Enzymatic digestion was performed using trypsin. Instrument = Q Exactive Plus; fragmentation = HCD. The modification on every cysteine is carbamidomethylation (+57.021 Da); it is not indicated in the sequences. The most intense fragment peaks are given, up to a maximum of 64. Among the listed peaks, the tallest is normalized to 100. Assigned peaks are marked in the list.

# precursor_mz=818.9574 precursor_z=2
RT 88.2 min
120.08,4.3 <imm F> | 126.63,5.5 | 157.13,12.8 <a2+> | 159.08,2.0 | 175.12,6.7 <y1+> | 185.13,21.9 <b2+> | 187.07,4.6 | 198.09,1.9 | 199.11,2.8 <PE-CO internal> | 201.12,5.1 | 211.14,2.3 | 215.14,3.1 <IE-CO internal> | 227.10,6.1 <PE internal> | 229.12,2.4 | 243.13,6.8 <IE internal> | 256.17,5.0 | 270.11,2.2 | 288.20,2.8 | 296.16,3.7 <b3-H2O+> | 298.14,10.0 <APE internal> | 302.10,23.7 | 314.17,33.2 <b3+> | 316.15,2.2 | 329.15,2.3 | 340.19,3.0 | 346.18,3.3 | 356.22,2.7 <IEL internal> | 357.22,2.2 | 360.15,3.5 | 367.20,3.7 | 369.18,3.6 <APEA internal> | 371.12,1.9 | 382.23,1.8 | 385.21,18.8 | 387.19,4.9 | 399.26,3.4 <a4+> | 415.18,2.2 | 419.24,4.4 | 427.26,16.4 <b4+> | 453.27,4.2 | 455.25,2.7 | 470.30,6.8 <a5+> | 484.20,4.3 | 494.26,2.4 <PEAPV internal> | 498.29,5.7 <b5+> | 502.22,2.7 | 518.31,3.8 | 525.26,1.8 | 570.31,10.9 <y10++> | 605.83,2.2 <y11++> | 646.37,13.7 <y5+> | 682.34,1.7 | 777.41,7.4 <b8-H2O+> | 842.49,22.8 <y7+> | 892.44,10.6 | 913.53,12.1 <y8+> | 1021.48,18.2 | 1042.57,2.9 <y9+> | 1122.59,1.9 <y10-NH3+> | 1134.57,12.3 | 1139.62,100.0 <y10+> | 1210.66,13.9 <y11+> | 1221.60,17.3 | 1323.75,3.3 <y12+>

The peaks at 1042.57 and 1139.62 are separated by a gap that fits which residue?
The residue mass of proline (P) is 97.05, which matches the gap of 97.05.

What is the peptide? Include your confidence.
1. AIELAPEAPVPFLNR (99%)